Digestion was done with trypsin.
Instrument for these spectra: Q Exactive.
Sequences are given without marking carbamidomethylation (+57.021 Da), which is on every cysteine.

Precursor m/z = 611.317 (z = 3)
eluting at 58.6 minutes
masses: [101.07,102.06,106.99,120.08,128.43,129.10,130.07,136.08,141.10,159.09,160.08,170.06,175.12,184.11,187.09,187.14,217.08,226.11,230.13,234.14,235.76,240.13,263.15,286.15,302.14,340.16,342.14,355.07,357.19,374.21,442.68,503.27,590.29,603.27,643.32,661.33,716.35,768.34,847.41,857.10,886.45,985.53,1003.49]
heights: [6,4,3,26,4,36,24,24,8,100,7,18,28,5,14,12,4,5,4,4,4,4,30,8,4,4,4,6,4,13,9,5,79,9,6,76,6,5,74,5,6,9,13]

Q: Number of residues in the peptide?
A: Its length is 17 residues.

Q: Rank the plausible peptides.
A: DKGSNTLLGVWASEAQR
Posterior probability: 99%

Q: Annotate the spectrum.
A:
- 175.12: y1
- 374.21: y3
- 503.27: y4
- 590.29: y5
- 661.33: y6
- 847.41: y7
- 1003.49: y9
- 603.27: b6
- 302.14: b6++
- 716.35: b7
- 886.45: b9
- 985.53: b10
- 286.15: y2-NH3
- 357.19: y3-NH3
- 643.32: y6-H2O
- 226.11: b2-H2O
- 217.08: int SE
- 101.07: Imm-Q
- 102.06: Imm-E
- 159.09: Imm-W

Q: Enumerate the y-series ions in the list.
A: y1, y3, y4, y5, y6, y7 and y9.

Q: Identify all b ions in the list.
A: b6, b7, b9 and b10.

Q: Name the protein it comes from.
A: 5'-Nucleotidase C-terminal domain-containing protein (HMPREF9195_01411, A0AA87NRB0, Treponema medium), residues 361 to 377.

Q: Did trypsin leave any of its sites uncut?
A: Uncut after K2; total 1.